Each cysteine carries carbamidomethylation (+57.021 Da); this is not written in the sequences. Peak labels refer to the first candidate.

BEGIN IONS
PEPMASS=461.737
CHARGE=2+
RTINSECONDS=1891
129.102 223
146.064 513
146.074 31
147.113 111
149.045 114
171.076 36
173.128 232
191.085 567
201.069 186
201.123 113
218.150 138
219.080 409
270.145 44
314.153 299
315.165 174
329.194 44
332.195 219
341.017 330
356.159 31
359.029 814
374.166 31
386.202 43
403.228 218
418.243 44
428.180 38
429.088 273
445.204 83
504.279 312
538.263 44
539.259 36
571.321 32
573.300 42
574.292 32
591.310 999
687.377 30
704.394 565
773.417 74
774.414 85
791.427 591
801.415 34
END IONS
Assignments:
147.113: y1
218.150: y2
332.195: y3
403.228: y4
504.279: y5
591.310: y6
704.394: y7
791.427: y8
219.080: b2
129.102: y1-H2O
201.123: y2-NH3
315.165: y3-NH3
386.202: y4-NH3
573.300: y6-H2O
773.417: y8-H2O
201.069: b2-H2O
314.153: b3-H2O
191.085: a2
374.166: int. STAN
Proposed peptide: MSLSTANAK [99%]
PTMs: none; Elemental formula: C37H67N11O14S; Calculated mass: 921.4590 Da; Matched intensity: 65%; Cleavages seen: 8 of 8; From protein: Phytanoyl-CoA hydroxylase-interacting protein-like (PHYHIPL, Q96FC7)

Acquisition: Source species: Homo sapiens. Note that fragmentation was by HCD.